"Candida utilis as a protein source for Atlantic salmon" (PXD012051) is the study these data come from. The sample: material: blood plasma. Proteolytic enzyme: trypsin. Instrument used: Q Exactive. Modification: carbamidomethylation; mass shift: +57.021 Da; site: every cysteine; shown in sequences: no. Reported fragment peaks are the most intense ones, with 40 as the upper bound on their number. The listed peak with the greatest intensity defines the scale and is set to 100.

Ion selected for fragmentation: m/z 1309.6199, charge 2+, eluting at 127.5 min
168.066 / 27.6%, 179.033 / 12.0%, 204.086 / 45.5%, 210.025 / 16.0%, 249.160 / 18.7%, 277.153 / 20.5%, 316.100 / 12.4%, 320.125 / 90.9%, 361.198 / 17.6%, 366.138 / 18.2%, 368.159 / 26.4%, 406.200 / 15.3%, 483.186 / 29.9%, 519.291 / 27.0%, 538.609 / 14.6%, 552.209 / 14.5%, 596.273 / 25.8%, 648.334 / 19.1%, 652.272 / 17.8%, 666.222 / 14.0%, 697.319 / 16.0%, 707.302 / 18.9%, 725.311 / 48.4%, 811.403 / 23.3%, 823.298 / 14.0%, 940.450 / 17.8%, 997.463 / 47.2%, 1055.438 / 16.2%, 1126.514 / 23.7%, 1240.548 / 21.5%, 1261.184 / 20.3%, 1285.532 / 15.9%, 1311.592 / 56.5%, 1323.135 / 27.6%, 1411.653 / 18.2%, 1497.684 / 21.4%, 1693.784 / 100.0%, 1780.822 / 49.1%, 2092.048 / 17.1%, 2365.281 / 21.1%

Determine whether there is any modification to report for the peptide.
No, nothing to report.

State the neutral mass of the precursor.
(m/z − 1.00728) × 2 = 2617.225 Da.

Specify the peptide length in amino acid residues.
23 residues in total.

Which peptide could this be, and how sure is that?
DGFYLEISPVSVANEGEYECVIK (0.99)

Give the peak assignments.
249.160 = internal-YL-CO | 277.153 = internal-YL | 320.125 = b3 | 368.159 = internal-GFY | 483.186 = b4 | 519.291 = y4 | 552.209 = internal-YECV | 596.273 = b5 | 648.334 = y5 | 697.319 = y12-NH3++ | 707.302 = b6-H2O | 725.311 = b6 | 811.403 = y6 | 940.450 = y7 | 997.463 = y8 | 1126.514 = y9 | 1240.548 = y10 | 1311.592 = y11 | 1497.684 = y13 | 1693.784 = y15 | 1780.822 = y16

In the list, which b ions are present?
b3, b4, b5 and b6.

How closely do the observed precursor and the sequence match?
That is an error of -0.2 ppm, since the calculated m/z is 1309.6202.

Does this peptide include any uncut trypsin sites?
No missed cleavages.